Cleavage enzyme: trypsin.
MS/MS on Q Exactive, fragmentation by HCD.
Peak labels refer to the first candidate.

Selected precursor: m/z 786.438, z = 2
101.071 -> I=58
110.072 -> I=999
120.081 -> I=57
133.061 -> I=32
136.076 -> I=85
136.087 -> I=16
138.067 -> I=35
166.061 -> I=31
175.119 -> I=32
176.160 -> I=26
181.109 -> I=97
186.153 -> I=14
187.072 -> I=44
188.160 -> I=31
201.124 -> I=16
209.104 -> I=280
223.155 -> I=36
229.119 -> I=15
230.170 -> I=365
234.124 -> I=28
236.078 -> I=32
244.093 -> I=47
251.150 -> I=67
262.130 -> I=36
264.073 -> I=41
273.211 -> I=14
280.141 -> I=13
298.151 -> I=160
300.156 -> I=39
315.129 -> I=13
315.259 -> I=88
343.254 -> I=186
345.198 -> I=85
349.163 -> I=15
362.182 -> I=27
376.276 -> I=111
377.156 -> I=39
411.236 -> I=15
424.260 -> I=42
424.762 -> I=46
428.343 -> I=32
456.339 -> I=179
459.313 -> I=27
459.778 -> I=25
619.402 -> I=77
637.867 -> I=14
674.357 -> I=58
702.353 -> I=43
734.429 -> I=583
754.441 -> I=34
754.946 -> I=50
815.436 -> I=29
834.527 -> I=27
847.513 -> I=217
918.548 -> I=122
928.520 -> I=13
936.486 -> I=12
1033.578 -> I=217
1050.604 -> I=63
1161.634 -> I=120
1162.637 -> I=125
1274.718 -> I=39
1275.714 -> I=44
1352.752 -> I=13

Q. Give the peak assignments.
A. {"298.151": "y3", "411.236": "y4", "343.254": "b1", "456.339": "b2", "619.402": "b3", "734.429": "b4", "847.513": "b5", "918.548": "b6", "1033.578": "b7", "1161.634": "b8", "1274.718": "b9", "280.141": "y3-H2O", "315.259": "a1", "428.343": "a2", "181.109": "internal HA-CO", "187.072": "internal AD", "201.124": "internal DL-CO", "209.104": "internal HA", "223.155": "internal LH-CO", "229.119": "internal DL", "244.093": "internal DQ", "251.150": "internal LH", "300.156": "internal DLA", "315.129": "internal ADQ", "101.071": "immonium Q", "110.072": "immonium H", "136.076": "immonium Y", "230.170": "cleaved tag", "1162.637": "b8 iso1", "1275.714": "b9 iso1"}

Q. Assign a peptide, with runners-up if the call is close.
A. [+229.1629]-LLYDLADQLHAA (prob. 99%)

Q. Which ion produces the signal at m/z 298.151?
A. The signal at m/z 298.151 is annotated y3: the last 3 residues (HAA), charge 1+.

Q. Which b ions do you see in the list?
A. b1, b2, b3, b4, b5, b6, b7, b8 and b9.